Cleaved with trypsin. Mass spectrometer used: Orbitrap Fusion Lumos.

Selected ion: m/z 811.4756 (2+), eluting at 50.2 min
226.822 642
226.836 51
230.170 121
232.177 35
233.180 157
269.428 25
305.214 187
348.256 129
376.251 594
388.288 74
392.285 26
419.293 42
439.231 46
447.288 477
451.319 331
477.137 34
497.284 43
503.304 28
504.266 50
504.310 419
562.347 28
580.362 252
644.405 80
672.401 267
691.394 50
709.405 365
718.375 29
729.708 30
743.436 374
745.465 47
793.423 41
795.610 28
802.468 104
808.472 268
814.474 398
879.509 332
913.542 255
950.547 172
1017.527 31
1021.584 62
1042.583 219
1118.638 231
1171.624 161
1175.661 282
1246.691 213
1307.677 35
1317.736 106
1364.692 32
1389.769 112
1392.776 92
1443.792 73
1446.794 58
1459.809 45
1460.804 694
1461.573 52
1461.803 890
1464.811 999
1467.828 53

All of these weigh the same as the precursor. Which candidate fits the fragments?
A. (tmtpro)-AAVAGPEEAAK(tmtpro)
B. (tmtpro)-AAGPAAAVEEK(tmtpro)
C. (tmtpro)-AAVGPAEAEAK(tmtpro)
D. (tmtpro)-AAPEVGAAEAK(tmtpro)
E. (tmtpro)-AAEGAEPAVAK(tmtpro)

Answer: B ((tmtpro)-AAGPAAAVEEK(tmtpro)).

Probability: 99%
Fragment ions: 451.319: y(1) +K(tmtpro) | 580.362: y(2) +E | 709.405: y(3) +E | 808.472: y(4) +V | 879.509: y(5) +A | 950.547: y(6) +A | 1021.584: y(7) +A | 1118.638: y(8) +P | 1175.661: y(9) +G | 1246.691: y(10) +A | 376.251: b(1) +(tmtpro)-A | 447.288: b(2) +A | 504.310: b(3) +G | 672.401: b(5) +PA | 743.436: b(6) +A | 814.474: b(7) +A | 913.542: b(8) +V | 1042.583: b(9) +E | 1171.624: b(10) +E | 562.347: y(2)-H2O | 691.394: y(3)-H2O | 348.256: a(1) | 419.293: a(2) | 644.405: a(5) | 802.468: prec-H2O++ | 305.214: whole tag